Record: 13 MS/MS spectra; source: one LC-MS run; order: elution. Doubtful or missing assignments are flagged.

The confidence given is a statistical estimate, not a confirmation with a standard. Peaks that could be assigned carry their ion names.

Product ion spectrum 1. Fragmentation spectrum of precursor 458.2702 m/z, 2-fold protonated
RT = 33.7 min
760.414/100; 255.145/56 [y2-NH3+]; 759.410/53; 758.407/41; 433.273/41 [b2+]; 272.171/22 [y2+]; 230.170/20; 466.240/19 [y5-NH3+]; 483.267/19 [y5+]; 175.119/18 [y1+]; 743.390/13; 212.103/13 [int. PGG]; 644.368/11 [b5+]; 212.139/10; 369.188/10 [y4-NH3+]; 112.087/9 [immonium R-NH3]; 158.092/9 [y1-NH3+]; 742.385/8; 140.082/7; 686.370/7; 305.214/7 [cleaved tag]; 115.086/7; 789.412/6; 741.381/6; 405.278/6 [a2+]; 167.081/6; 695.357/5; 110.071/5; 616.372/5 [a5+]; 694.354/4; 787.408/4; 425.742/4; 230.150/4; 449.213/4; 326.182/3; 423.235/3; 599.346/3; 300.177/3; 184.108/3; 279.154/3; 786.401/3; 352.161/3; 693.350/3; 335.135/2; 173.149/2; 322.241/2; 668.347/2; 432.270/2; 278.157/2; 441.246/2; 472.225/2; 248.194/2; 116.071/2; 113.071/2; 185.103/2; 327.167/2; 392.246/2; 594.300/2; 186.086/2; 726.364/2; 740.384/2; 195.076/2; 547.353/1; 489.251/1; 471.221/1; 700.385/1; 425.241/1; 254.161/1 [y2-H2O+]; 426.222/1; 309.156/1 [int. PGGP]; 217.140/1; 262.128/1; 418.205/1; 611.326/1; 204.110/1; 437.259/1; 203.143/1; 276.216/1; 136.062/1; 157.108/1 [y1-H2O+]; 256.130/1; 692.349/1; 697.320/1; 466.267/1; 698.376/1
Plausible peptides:
1) [+304.2071]-GAPGGPR 50%
Neutral mass: 914.526 Da

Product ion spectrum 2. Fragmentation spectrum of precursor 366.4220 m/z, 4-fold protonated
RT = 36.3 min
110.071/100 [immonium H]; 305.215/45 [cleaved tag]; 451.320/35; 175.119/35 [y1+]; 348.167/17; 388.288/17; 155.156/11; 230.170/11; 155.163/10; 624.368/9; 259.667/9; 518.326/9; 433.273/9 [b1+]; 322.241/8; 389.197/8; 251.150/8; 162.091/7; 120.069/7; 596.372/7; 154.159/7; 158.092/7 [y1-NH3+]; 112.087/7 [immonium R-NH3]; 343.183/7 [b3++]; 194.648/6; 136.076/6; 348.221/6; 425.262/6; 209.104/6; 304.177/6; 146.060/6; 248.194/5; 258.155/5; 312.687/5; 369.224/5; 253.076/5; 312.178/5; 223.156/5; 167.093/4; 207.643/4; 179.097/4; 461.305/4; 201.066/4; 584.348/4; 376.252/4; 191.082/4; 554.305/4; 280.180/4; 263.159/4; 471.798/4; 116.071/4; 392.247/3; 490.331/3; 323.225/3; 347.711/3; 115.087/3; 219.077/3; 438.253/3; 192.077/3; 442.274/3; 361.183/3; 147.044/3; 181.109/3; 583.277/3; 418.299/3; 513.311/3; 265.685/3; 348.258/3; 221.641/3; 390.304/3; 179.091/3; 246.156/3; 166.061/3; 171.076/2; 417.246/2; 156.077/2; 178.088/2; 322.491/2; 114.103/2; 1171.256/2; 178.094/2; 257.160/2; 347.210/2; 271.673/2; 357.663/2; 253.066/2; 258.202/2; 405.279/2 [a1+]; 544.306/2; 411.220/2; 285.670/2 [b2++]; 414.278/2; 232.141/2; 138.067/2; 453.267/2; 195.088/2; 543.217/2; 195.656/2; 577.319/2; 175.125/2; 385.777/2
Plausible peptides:
1) [+304.2071]-QHDM[+15.9949]GHMMR 35%
2) [+304.2071]-QHDMGHM[+15.9949]MR 30%
3) [+304.2071]-QHDMGHMM[+15.9949]R 15%
The peaks do not settle the modification site.
Neutral mass: 1461.659 Da

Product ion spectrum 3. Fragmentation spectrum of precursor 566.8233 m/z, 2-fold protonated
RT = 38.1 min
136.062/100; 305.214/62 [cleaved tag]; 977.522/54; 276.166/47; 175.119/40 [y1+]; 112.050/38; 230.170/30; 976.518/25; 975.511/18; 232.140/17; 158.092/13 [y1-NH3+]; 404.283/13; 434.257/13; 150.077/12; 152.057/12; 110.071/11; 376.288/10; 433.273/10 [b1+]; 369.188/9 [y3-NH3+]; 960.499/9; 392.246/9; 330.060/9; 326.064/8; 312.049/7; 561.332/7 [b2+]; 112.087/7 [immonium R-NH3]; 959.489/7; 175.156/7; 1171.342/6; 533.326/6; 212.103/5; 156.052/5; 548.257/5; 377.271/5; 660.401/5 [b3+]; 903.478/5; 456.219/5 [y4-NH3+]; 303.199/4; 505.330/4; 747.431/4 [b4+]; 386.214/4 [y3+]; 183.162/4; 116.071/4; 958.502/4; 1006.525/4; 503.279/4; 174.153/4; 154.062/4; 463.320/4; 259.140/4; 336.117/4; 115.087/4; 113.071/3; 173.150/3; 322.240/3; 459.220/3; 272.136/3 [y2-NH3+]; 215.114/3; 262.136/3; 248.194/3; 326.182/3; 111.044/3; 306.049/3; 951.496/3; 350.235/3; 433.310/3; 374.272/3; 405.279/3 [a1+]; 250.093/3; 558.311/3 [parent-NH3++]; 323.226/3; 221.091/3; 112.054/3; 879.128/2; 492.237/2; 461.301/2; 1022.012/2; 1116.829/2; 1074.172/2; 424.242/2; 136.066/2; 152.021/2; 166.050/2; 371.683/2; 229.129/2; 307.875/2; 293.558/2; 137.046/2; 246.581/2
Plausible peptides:
1) [+304.2071]-QQVSPNR 85%
Modifications: a TMTpro tag on the N-terminus; Matched intensity: 22%; Cleavages seen: 5 of 6; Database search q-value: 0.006; Neutral mass: 1131.632 Da

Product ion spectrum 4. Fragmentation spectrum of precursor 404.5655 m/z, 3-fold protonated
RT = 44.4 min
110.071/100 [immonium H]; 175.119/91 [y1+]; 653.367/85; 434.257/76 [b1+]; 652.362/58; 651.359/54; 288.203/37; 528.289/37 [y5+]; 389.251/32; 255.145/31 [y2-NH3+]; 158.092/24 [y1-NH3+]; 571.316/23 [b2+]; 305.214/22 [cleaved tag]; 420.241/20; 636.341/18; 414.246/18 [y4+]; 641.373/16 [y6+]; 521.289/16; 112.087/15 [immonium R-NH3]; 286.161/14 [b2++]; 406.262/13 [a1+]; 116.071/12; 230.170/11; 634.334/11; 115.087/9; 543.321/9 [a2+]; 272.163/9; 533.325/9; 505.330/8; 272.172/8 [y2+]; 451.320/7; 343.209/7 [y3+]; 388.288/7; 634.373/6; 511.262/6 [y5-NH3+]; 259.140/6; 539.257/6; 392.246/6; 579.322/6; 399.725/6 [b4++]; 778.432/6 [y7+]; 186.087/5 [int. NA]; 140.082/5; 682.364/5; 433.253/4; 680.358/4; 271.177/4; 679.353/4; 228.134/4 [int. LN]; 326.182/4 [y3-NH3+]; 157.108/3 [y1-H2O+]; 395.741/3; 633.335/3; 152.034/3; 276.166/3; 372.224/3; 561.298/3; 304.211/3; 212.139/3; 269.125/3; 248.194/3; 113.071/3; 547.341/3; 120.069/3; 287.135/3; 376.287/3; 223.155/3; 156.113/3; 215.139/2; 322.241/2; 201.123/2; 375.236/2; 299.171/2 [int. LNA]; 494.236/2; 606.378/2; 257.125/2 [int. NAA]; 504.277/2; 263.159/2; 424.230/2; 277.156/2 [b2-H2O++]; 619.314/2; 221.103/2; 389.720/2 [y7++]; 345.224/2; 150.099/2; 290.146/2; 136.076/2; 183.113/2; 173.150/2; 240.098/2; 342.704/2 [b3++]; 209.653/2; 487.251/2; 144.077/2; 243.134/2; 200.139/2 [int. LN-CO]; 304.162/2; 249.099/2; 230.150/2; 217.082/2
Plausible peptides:
1) [+304.2071]-EHLNAAPR 99%
Modifications: a TMTpro tag on the N-terminus; Matched intensity: 50%; Cleavages seen: 7 of 7; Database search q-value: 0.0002; Neutral mass: 1210.675 Da

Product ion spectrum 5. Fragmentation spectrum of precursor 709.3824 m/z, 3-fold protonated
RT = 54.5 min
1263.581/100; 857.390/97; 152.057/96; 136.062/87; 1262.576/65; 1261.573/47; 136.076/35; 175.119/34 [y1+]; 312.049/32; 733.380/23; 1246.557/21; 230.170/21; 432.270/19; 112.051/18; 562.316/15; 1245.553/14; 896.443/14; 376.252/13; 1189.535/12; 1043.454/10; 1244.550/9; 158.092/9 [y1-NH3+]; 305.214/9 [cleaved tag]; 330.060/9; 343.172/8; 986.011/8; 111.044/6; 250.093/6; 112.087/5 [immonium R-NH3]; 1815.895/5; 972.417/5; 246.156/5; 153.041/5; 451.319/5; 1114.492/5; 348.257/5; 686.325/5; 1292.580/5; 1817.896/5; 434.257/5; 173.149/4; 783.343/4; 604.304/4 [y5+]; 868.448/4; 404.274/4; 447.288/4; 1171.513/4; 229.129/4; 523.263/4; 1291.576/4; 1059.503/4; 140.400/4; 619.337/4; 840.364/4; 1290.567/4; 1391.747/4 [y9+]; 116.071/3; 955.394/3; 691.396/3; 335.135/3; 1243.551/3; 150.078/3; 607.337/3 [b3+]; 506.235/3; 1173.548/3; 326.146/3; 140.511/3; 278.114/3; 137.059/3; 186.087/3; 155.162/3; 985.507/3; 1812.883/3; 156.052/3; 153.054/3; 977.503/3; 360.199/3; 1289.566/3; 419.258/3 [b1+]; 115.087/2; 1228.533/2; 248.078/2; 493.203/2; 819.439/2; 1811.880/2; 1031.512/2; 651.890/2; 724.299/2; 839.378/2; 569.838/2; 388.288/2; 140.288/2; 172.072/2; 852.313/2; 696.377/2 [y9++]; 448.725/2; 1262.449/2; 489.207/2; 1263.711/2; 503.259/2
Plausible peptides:
1) [+304.2071]-NSTQPEK[+304.2071]ESNLDR 90%
Modifications: a TMTpro tag on the N-terminus and a TMTpro tag on K7; Matched intensity: 7%; Cleavages seen: 5 of 12; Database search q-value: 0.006; Neutral mass: 2125.125 Da
Further peaks fit a co-eluting peptide: [+304.2071]-AADGNYYNAR, 2+, precursor 709.85. Ions: 246.156 [y2+], 360.199 [y3+], 447.288 [b2+], 523.263 [y4+], 562.316 [b3+], 619.337 [b4+], 686.325 [y5+], 733.380 [b5+], 857.390 [y7+], 896.443 [b6+], 972.417 [y8+], 1043.454 [y9+], 1059.503 [b7+], 1173.548 [b8+]

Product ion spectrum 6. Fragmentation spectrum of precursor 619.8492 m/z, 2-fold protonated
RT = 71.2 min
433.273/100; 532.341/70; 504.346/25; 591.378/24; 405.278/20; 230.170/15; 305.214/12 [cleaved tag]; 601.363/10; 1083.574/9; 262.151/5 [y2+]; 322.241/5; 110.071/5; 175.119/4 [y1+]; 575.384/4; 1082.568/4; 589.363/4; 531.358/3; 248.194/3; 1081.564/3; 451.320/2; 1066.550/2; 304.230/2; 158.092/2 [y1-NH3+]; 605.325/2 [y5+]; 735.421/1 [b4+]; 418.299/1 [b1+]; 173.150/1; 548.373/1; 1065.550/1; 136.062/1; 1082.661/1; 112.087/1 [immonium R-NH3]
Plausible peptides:
1) [+304.2071]-ISETLESR 90%
Modifications: a TMTpro tag on the N-terminus; Matched intensity: 8%; Cleavages seen: 5 of 7; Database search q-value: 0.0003; Neutral mass: 1237.684 Da

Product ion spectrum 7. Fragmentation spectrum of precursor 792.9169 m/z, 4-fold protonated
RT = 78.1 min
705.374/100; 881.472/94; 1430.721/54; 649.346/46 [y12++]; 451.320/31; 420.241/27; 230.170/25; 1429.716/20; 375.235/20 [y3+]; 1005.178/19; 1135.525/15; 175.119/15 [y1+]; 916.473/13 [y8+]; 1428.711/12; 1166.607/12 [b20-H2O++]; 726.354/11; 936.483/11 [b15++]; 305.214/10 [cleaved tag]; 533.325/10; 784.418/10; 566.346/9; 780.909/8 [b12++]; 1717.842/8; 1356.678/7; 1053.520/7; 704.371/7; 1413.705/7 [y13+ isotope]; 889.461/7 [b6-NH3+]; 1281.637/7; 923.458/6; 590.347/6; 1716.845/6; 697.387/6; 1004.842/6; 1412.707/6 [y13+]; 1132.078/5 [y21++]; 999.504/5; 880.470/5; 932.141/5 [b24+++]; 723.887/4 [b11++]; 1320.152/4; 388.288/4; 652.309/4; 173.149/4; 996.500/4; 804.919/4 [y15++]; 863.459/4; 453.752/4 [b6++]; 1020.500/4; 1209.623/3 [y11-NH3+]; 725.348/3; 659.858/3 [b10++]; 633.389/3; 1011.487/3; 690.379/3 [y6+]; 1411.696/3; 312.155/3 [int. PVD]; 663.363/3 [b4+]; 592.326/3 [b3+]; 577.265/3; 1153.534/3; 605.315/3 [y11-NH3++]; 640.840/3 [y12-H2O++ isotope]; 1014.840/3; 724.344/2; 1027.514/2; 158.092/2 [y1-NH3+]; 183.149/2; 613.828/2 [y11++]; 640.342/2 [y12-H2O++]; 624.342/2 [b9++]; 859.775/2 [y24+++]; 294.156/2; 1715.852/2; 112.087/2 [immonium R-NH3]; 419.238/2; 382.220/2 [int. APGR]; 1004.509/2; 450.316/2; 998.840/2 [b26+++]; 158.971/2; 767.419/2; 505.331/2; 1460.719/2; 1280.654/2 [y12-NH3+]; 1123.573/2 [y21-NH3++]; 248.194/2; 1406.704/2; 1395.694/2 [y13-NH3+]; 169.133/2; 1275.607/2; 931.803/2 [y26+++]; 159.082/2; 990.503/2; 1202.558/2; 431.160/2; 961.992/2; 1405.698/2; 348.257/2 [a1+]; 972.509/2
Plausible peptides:
1) [+304.2071]-ASEASRPIMAQNPVDAPGRPEVTDVTR 99%
Modifications: a TMTpro tag on the N-terminus; Matched intensity: 27%; Cleavages seen: 15 of 26; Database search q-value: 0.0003; Neutral mass: 3167.638 Da

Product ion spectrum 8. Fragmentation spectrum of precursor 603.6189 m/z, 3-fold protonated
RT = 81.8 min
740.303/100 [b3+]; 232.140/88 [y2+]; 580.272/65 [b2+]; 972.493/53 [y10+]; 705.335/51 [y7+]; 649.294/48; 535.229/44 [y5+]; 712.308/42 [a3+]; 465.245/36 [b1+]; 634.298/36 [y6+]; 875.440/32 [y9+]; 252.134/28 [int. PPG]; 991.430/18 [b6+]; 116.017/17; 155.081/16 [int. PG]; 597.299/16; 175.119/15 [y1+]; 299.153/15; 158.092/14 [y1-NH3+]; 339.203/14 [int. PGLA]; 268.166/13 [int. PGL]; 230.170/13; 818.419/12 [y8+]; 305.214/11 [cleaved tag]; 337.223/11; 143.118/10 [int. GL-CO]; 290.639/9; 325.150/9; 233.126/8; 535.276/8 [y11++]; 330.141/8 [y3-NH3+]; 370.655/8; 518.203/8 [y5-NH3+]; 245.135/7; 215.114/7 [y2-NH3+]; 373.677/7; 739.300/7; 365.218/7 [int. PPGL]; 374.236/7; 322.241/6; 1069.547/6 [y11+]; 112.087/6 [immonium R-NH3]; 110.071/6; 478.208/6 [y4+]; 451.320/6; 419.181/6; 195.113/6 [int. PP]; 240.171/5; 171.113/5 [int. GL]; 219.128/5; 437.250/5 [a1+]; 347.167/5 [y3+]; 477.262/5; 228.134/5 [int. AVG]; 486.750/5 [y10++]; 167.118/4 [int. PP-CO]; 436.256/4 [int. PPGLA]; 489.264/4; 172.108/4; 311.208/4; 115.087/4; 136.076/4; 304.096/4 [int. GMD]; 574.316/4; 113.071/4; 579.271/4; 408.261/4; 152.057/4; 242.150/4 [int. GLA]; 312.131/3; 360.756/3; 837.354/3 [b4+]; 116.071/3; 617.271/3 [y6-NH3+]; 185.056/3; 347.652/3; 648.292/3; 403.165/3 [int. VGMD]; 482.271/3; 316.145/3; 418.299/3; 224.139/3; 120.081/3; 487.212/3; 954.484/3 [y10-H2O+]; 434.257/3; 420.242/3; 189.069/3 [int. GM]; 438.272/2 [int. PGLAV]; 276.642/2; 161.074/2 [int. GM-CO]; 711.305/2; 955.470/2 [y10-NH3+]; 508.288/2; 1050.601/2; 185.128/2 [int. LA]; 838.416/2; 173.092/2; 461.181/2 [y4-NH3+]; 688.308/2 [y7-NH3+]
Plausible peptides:
1) [+304.2071]-C[+57.0215]DC[+57.0215]PPGLAVGMDGR 99%
Modifications: a TMTpro tag on the N-terminus, carbamidomethylation on C1 and carbamidomethylation on C3; Matched intensity: 73%; Cleavages seen: 13 of 13; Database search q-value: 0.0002; Neutral mass: 1807.835 Da

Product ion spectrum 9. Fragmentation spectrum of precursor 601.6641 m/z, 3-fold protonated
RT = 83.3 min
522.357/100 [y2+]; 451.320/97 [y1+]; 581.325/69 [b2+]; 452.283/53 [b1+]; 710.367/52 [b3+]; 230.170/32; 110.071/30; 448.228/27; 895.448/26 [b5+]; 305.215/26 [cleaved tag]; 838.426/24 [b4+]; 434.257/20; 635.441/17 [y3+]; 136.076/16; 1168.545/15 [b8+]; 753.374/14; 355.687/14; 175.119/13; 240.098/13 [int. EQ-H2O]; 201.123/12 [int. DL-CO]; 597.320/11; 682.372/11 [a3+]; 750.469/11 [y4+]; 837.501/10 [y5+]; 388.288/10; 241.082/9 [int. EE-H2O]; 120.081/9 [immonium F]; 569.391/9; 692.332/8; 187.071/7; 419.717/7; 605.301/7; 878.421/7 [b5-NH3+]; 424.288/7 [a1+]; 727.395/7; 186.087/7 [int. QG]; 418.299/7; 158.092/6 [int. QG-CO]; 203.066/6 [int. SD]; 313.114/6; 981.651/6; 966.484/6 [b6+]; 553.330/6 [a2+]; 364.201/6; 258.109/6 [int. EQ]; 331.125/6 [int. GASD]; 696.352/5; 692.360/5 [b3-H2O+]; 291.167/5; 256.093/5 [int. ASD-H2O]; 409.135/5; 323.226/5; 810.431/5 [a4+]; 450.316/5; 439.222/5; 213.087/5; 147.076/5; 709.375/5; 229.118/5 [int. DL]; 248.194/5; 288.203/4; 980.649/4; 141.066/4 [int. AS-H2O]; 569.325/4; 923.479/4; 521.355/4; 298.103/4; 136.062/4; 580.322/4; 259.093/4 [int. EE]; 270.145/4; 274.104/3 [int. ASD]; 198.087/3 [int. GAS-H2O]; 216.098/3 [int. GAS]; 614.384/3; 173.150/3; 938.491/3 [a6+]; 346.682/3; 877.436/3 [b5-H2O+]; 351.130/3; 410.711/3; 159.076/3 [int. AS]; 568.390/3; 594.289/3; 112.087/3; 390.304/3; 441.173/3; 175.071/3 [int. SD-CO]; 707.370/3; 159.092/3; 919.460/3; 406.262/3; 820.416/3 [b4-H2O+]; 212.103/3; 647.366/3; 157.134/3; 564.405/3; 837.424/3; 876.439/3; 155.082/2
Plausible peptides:
1) [+304.2071]-FEEQGASDLAK[+304.2071] 99%
Modifications: a TMTpro tag on the N-terminus and a TMTpro tag on K11; Matched intensity: 62%; Cleavages seen: 10 of 10; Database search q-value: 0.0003; Neutral mass: 1801.970 Da

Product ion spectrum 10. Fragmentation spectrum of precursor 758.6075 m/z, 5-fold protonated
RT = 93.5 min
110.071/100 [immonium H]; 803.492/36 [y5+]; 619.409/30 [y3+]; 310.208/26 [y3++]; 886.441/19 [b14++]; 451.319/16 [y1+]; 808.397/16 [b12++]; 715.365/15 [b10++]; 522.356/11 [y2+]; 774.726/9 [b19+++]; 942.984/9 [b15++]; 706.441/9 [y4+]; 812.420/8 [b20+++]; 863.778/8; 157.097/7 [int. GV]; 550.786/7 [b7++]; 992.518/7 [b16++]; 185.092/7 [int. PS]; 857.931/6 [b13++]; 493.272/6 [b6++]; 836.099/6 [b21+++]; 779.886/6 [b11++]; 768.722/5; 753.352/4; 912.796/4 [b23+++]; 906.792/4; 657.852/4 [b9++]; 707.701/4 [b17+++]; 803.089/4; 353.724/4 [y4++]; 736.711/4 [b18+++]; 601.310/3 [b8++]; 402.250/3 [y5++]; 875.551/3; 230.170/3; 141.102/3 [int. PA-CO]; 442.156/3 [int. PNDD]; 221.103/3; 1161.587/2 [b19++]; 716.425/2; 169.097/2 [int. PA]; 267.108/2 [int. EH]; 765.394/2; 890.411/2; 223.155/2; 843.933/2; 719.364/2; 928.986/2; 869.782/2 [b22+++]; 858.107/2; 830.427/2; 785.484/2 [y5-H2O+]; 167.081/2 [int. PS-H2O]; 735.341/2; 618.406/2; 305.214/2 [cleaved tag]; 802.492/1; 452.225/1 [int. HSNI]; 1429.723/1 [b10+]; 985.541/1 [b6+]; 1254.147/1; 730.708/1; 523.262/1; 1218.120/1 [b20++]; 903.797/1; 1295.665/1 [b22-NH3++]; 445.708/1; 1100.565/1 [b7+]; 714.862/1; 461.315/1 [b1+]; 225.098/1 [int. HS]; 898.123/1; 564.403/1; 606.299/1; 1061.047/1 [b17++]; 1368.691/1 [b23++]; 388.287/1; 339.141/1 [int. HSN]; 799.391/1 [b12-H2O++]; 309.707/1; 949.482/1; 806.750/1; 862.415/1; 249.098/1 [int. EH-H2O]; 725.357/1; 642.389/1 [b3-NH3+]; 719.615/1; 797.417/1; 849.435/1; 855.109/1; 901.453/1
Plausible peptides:
1) [+304.2071]-RPTPNDDTLDEGVGLVHSNIATEHIPSPAK[+304.2071] 99%
Modifications: a TMTpro tag on the N-terminus and a TMTpro tag on K30; Matched intensity: 84%; Cleavages seen: 24 of 29; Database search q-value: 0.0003; Neutral mass: 3788.001 Da

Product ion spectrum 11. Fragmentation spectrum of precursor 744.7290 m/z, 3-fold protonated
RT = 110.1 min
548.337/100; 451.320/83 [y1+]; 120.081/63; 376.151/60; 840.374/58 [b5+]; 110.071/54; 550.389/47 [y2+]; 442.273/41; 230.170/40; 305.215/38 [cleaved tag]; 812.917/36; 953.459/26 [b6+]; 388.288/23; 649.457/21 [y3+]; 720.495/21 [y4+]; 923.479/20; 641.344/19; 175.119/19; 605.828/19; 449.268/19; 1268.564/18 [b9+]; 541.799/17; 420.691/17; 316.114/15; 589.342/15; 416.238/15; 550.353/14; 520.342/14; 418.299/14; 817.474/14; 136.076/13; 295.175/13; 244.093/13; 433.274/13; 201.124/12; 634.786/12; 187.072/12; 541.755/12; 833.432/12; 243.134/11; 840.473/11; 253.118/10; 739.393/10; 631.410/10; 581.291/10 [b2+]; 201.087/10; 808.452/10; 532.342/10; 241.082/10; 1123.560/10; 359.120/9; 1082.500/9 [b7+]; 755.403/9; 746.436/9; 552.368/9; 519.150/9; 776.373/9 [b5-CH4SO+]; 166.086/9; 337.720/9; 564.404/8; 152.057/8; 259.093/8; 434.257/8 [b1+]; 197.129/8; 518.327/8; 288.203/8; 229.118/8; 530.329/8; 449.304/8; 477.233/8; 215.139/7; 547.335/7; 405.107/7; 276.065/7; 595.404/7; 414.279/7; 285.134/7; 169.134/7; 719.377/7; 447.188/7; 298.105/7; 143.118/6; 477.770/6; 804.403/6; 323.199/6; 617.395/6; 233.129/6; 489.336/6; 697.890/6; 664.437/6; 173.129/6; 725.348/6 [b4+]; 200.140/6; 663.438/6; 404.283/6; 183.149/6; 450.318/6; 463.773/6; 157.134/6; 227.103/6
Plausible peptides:
1) [+304.2071]-EM[+15.9949]SGDLEEGMLAVVK[+304.2071] 99%
Modifications: a TMTpro tag on the N-terminus, oxidation on M2 and a TMTpro tag on K15; Matched intensity: 23%; Cleavages seen: 11 of 14; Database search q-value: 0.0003; Neutral mass: 2231.165 Da

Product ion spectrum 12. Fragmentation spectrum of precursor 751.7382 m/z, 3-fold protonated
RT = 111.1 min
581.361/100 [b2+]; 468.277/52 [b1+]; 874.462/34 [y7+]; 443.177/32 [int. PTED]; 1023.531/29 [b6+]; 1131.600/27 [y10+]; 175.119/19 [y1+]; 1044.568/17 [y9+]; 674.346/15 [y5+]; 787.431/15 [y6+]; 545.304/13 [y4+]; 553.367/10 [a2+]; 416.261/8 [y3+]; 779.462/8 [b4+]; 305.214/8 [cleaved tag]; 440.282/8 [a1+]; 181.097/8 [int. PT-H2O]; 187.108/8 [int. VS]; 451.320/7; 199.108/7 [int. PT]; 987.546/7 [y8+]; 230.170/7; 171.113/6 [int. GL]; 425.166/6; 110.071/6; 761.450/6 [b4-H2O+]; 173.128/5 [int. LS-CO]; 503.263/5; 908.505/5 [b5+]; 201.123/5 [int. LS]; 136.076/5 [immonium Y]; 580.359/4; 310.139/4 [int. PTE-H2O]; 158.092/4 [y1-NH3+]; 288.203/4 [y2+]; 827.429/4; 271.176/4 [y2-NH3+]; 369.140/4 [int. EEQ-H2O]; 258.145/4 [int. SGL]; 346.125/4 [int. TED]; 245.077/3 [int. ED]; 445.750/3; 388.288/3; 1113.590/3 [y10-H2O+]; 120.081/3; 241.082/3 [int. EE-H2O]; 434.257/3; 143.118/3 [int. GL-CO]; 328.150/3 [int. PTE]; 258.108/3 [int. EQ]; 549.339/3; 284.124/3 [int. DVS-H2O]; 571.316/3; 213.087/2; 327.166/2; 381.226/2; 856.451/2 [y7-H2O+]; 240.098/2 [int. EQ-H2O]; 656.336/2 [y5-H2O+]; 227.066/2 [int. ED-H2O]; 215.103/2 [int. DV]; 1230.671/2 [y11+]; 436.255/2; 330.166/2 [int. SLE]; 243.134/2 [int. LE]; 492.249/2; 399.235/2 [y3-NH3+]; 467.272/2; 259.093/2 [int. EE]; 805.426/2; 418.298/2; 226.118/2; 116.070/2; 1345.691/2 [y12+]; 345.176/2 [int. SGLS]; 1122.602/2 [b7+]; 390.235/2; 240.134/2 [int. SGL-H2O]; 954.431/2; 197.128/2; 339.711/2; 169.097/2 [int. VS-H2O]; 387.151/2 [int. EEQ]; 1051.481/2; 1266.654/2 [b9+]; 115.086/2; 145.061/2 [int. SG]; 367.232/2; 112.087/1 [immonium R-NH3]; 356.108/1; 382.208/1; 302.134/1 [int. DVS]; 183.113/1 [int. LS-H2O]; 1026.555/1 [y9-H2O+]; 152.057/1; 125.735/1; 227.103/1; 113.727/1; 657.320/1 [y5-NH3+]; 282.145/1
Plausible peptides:
1) [+304.2071]-YIPTEDVSGLSLEEQLR 99%
Modifications: a TMTpro tag on the N-terminus; Matched intensity: 85%; Cleavages seen: 15 of 16; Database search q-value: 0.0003; Neutral mass: 2252.193 Da

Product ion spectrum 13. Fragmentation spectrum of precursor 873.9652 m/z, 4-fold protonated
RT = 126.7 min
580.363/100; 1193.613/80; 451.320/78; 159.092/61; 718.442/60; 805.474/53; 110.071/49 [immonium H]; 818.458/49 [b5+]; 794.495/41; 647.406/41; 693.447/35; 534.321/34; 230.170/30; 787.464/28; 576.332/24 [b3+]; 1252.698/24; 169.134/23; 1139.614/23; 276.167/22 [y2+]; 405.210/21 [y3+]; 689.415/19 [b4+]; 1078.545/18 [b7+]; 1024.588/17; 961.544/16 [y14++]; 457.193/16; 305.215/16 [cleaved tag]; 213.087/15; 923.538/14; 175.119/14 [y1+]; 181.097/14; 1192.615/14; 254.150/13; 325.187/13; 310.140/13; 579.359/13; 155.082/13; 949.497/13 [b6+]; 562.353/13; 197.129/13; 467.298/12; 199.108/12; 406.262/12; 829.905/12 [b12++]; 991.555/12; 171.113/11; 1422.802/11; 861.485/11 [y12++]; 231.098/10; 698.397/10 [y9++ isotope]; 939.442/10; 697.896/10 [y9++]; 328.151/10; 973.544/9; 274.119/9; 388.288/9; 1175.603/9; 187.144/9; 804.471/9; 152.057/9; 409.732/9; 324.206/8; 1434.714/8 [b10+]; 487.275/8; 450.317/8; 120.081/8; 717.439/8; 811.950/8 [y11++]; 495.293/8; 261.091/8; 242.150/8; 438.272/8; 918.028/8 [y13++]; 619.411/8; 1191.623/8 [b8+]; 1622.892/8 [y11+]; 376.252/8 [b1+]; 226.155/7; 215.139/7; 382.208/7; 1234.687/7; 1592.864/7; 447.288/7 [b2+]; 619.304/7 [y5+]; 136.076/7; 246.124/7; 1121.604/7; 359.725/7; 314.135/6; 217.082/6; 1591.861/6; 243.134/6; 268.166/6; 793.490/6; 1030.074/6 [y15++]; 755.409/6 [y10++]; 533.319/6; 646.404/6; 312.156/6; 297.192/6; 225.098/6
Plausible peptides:
1) [+304.2071]-AAELEMELNEHSLVIDTLK[+304.2071]EVDETR 99%
Modifications: a TMTpro tag on the N-terminus and a TMTpro tag on K19; Matched intensity: 23%; Cleavages seen: 19 of 24; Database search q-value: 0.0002; Neutral mass: 3491.832 Da
Further peaks fit a co-eluting peptide: [+304.2071]-TQLASWSDPTEETGPVAGILDTETLEK[+304.2071], 4+, precursor 874.96. Ions: 451.320 [y1+], 534.321 [b2+], 580.363 [y2+], 647.406 [b3+], 693.447 [y3+], 718.442 [b4+], 794.495 [y4+], 805.474 [b5+], 923.538 [y5+], 991.555 [b6+], 1024.588 [y6+], 1139.614 [y7+], 1193.613 [b8+], 1252.698 [y8+], 1422.802 [y10+]

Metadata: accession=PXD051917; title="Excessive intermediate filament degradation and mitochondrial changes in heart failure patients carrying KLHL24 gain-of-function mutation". Species: Homo sapiens. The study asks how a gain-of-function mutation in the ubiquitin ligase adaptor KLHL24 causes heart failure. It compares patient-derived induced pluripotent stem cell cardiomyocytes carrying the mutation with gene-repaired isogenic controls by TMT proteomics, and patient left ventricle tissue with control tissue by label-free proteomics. The digestion used trypsin. Acquisition: HCD on Orbitrap Exploris 480.